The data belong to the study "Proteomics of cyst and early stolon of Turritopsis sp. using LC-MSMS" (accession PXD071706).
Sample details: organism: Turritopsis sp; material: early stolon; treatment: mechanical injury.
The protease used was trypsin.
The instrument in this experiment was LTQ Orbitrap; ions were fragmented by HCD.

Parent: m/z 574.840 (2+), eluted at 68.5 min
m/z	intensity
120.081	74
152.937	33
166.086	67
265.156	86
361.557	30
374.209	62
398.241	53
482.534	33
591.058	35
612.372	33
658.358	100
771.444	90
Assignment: QVGIPYIIVF
Match probability: 0.99
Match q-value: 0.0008
Termini: one end was not made by the enzyme
Order taken from the database: Q1-I4, P5-Y6
Interpreted peaks:
* 658.36 = b6
* 771.44 = b7
* 265.16 = y2
* 120.08 = imm F
* 166.09 = y1
* 374.21 = IPY internal
* 398.24 = b4